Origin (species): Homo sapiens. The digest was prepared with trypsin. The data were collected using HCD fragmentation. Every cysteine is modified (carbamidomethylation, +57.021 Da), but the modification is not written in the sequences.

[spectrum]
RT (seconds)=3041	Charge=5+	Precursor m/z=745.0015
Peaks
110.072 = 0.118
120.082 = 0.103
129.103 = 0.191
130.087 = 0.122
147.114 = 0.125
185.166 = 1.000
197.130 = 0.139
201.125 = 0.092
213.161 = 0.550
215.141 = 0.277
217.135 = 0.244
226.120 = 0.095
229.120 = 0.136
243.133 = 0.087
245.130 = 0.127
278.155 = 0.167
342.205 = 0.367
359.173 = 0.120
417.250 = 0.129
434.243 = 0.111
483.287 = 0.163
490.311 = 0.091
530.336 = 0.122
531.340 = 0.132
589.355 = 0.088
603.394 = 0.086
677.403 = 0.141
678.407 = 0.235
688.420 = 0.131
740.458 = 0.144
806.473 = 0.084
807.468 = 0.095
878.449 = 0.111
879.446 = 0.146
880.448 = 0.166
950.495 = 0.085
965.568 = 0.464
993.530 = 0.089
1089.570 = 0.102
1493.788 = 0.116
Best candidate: IVEIPFNSTNKYQLSIHKNPNTSEPQHLLVMK via the M+1 peak
Confidence: leaning, 80%
Next best: something else - doubtful, 20%
Ions assigned: 147.114: y1, 278.155: y2, 490.311: y4, 603.394: y5, 740.458: y6, 965.568: y8, 483.287: y8 2+, 1493.788: y13, 213.161: b2, 342.205: b3, 129.103: y1-H2O, 130.087: y1-NH3, 185.166: a2, 201.125: internal LS, 217.135: internal PF-CO, 226.120: internal PQ, 229.120: internal VE, 245.130: internal PF, 359.173: internal PFN, 589.355: internal PQHLL, 688.420: internal PQHLLV, 110.072: imm H, 120.082: imm F